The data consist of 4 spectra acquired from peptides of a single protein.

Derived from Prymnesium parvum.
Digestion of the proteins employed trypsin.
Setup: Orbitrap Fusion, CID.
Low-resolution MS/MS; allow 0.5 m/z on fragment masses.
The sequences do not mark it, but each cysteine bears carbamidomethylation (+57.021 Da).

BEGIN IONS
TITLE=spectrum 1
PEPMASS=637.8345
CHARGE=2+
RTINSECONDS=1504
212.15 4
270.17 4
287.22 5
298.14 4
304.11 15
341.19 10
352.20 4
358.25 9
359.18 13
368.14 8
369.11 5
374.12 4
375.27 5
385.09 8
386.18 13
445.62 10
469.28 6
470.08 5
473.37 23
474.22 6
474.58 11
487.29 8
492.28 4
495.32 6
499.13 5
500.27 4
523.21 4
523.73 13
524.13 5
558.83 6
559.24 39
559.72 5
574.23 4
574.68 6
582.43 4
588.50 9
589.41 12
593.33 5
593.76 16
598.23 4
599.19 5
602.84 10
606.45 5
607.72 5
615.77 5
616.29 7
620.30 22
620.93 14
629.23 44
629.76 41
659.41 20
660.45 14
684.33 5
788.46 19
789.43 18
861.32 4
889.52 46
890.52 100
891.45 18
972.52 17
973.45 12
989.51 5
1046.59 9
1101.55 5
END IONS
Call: ASAGVTEADVAKR
Confidence in the match: 99%
Other contenders: n/a
Peak identities: 212.15 b3-H2O, 270.17 b4-NH3, 287.22 b4, 358.25 a5, 368.14 b5-H2O, 386.18 b5, 445.62 y8(2+), 469.28 b6-H2O, 473.37 y4, 474.22 y4+i, 487.29 b6, 559.24 y11(2+), 588.50 y5, 598.23 b7-H2O, 616.29 b7, 629.23 precursor-H2O(2+), 629.76 precursor-NH3(2+), 659.41 y6, 788.46 y7, 889.52 y8, 972.52 b11, 973.45 b11+i

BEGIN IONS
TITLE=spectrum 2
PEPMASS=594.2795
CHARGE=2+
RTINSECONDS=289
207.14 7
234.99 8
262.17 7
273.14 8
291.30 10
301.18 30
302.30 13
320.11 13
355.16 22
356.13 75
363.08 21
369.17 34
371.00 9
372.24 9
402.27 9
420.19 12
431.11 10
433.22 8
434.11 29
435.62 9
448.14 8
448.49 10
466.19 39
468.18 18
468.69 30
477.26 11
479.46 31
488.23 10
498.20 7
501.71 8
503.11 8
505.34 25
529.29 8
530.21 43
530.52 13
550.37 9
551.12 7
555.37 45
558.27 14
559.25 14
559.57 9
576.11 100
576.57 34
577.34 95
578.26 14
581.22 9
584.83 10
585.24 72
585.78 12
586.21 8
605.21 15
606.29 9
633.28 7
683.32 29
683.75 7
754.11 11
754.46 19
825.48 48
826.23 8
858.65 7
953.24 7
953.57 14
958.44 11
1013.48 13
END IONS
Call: AYQAAQGEGHR
Confidence in the match: 99%
Other contenders: n/a
Peak identities: 207.14 a2, 369.17 y3, 488.23 b5-NH3, 498.20 y4, 505.34 b5, 555.37 y5, 585.24 precursor-H2O(2+), 633.28 b6, 683.32 y6, 754.46 y7, 825.48 y8, 858.65 b9-H2O, 953.57 y9, 1013.48 b10

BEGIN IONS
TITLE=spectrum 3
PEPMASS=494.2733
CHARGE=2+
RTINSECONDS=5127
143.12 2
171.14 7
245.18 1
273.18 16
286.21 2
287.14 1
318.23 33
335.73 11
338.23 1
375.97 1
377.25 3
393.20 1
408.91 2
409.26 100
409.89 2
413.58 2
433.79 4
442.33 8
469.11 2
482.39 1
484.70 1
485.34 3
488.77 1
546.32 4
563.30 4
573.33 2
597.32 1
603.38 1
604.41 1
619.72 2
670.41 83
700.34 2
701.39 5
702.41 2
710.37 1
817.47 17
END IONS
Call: AVFPMPGLR
Confidence in the match: 99%
Other contenders: n/a
Peak identities: 143.12 a2, 171.14 b2, 318.23 b3, 335.73 y6(2+), 409.26 y7(2+), 442.33 y4, 485.34 precursor-H2O(2+), 546.32 b5, 670.41 y6, 700.34 b7, 817.47 y7

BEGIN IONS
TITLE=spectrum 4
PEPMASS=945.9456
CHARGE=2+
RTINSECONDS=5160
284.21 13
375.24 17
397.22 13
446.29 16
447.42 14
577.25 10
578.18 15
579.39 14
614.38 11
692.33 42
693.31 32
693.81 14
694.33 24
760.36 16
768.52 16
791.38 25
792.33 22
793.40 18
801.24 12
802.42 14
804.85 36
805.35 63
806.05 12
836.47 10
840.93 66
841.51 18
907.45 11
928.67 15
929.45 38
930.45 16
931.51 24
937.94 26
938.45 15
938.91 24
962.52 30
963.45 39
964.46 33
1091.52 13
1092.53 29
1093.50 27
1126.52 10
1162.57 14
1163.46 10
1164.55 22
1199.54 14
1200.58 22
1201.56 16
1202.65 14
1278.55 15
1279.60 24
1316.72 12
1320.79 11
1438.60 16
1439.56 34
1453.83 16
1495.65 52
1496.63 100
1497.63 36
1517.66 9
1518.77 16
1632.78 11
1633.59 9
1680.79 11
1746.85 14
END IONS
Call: IVAIGCDAEGNVDMADLK
Confidence in the match: 99%
Other contenders: n/a
Peak identities: 284.21 b3, 375.24 y3, 397.22 b4, 446.29 y4, 577.25 y5, 614.38 b6, 692.33 y6, 791.38 y7, 804.85 y15(2+), 929.45 b9, 930.45 b9+i, 962.52 y9, 1091.52 y10, 1162.57 y11, 1163.46 y11+i, 1199.54 b12

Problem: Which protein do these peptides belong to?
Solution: Glycine cleavage system P protein (AB1Y20_017002, A0AB34I7M3).

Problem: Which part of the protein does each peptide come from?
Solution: AYQAAQGEGHR (596-606), IVAIGCDAEGNVDMADLK (630-647), ASAGVTEADVAKR (834-846), AVFPMPGLR (931-939).

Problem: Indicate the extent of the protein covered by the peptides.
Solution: 51 of 980 residues (5%).